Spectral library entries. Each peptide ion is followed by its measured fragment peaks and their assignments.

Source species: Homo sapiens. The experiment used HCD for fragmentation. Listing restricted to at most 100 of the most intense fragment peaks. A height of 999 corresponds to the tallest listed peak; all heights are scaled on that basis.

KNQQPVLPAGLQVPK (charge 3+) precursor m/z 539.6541
128.107 : 38,
129.102 : 133 [y1-H2O],
130.086 : 41 [y1-NH3],
136.075 : 75,
141.102 : 83 [internal-PA-CO],
147.112 : 69 [y1],
159.065 : 63,
169.097 : 69 [internal-PA],
169.133 : 218 [internal-PV-CO],
171.149 : 60,
173.128 : 874,
175.118 : 42,
186.087 : 20,
197.128 : 82 [internal-PV],
199.180 : 20,
201.123 : 372,
226.118 : 64 [b2-NH3],
226.154 : 39 [y2-H2O],
242.149 : 116 [internal-LQ],
244.165 : 234 [y2],
245.075 : 38,
250.134 : 78 [b4++],
260.196 : 60,
276.149 : 48,
290.146 : 36 [b5-NH3++],
298.660 : 205 [b5++],
299.060 : 55,
299.169 : 107 [internal-GLQ],
300.061 : 72,
301.059 : 95,
302.058 : 49,
310.211 : 51 [internal-PVL],
311.206 : 54,
325.684 : 73,
334.197 : 293,
337.149 : 30,
339.202 : 75 [internal-LPAG],
343.231 : 42 [y3],
348.194 : 82 [b6++],
354.175 : 39 [b3-NH3],
356.228 : 19,
361.198 : 122,
371.166 : 26 [internal-NQQ],
376.114 : 36,
388.227 : 39,
389.237 : 19,
403.160 : 70,
405.247 : 609 [y8++],
417.036 : 19,
422.237 : 34,
436.217 : 52,
438.728 : 67,
458.234 : 82,
464.956 : 131,
465.208 : 68,
465.950 : 31,
467.260 : 228 [internal-PAGLQ],
469.271 : 43,
481.246 : 37 [b4-H2O],
482.234 : 160 [b4-NH3],
499.260 : 642 [b4],
501.259 : 33,
504.260 : 56,
531.256 : 61,
549.301 : 50,
559.782 : 36,
566.328 : 377 [internal-PAGLQV],
596.309 : 40 [b5],
604.804 : 32,
612.345 : 39,
616.326 : 46,
616.826 : 53,
617.257 : 31,
635.304 : 249,
641.396 : 263 [y6],
660.337 : 60,
672.866 : 37,
678.358 : 84 [b6-NH3],
679.418 : 30,
680.394 : 38,
695.382 : 526 [b6],
697.398 : 41,
702.858 : 31,
709.832 : 106,
712.435 : 253 [y7],
745.352 : 47,
746.339 : 110,
752.355 : 19,
753.387 : 42,
759.375 : 19,
763.360 : 188,
786.426 : 34,
788.380 : 22,
791.443 : 89 [b7-NH3],
808.465 : 319 [b7],
809.484 : 999 [y8],
828.410 : 19,
876.447 : 722,
922.570 : 132 [y9],
1077.560 : 41
ID confidence: very strong

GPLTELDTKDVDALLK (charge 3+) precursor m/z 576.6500
120.081 : 115,
127.087 : 999 [a2],
129.103 : 645 [y1-H2O],
130.087 : 247 [y1-NH3],
136.076 : 104,
140.071 : 50,
147.113 : 331 [y1],
155.082 : 931 [b2],
158.093 : 85,
175.120 : 122,
183.149 : 148 [internal-PL-CO],
185.129 : 71 [internal-AL],
187.144 : 122 [y3++],
197.129 : 150 [internal-LT-H2O],
203.103 : 122 [internal-TE-CO],
210.149 : 160,
211.146 : 59 [internal-PL],
212.140 : 63 [internal-TK-H2O],
213.993 : 90,
215.139 : 188 [internal-LT],
230.150 : 125 [internal-TK],
231.098 : 352 [internal-TE],
240.171 : 77 [a3],
242.187 : 87 [y2-H2O],
243.134 : 115 [internal-EL],
250.156 : 63 [b3-H2O],
255.019 : 115,
260.197 : 340 [y2],
268.166 : 104 [b3],
273.031 : 113,
274.014 : 75,
284.009 : 248,
294.181 : 85,
297.031 : 102,
300.156 : 64 [internal-DAL],
313.025 : 82,
326.170 : 99 [internal-LTE-H2O],
330.129 : 55 [internal-DVD],
340.150 : 58,
341.218 : 70,
344.182 : 82 [internal-LTE],
345.180 : 72 [internal-DTK],
351.203 : 61 [b4-H2O],
355.070 : 184,
355.141 : 130,
373.281 : 73 [y3],
374.216 : 129,
390.314 : 94,
401.167 : 88 [internal-DVDA],
413.242 : 54 [internal-DALL],
440.232 : 99,
444.319 : 357 [y4],
444.995 : 61,
451.273 : 52 [y8++],
453.348 : 76,
454.982 : 57,
459.209 : 64 [internal-TELD],
468.229 : 109,
486.255 : 61,
489.244 : 140,
496.993 : 50,
501.796 : 238 [y9++],
503.399 : 62,
514.250 : 113,
559.342 : 80 [y5],
559.809 : 61,
566.929 : 105,
596.286 : 187,
602.327 : 124,
606.845 : 52 [y11-H2O++],
615.851 : 162 [y11++],
616.351 : 163 [y11++ 13C],
627.336 : 53,
642.349 : 69,
658.416 : 170 [y6],
671.361 : 67 [y12-H2O++],
671.870 : 72,
679.523 : 72,
680.375 : 93 [y12++],
680.875 : 133 [y12++ 13C],
709.371 : 200,
730.897 : 290 [y13++],
731.399 : 428 [y13++ 13C],
743.392 : 58,
773.442 : 599 [y7],
778.437 : 57 [y14-H2O++],
778.936 : 63 [y14-H2O++ 13C],
787.438 : 140 [y14++],
787.941 : 217 [y14++ 13C],
795.645 : 53,
796.643 : 142,
856.478 : 48,
901.542 : 119 [y8],
918.464 : 76,
953.502 : 48,
971.505 : 56,
1002.579 : 151 [y9],
1117.615 : 186 [y10],
1201.608 : 72,
1231.698 : 55
ID confidence: very strong